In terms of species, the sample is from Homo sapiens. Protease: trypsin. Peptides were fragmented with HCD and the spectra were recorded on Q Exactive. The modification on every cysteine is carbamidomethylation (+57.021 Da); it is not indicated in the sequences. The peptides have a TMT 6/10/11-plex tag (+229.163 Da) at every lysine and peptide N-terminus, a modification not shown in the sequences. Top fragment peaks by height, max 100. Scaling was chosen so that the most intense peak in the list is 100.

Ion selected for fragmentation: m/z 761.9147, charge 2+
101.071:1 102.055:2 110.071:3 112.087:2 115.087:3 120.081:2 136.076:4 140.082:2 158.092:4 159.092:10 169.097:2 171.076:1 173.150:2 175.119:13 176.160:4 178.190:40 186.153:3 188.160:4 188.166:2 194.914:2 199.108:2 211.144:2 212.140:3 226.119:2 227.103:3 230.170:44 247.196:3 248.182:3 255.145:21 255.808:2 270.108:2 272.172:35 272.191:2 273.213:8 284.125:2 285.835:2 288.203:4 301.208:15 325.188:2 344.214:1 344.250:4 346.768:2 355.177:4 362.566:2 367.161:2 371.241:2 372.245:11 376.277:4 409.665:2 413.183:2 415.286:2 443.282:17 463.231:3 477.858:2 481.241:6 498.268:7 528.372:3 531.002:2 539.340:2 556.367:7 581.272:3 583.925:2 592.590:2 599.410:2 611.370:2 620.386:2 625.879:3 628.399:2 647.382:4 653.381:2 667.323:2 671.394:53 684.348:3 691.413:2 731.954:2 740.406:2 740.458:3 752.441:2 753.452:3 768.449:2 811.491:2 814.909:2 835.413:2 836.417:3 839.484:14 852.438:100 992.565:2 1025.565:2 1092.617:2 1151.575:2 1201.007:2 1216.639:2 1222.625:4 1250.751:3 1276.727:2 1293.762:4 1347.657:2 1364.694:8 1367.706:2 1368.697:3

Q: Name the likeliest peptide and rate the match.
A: AAALDPAWPEPR (99%)

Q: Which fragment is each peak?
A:
102.055 → immonium E
112.087 → immonium R-NH3
158.092 → y1-NH3
159.092 → immonium W
169.097 → int PA
175.119 → y1
199.108 → int PE-CO
227.103 → int PE
230.170 → tag ion
255.145 → y2-NH3
272.172 → y2
273.213 → a1
284.125 → int DPA
301.208 → b1
344.250 → a2
355.177 → int PAW
372.245 → b2
413.183 → int WPE
415.286 → a3
443.282 → b3
481.241 → y4-NH3
498.268 → y4
528.372 → a4
556.367 → b4
581.272 → int PAWPE
653.381 → b5-H2O
667.323 → y5-NH3
671.394 → b5
684.348 → y5
768.449 → b6
811.491 → a7
835.413 → y7-NH3
836.417 → y7-NH3 isotope
839.484 → b7
852.438 → y7
1025.565 → b8
1222.625 → y11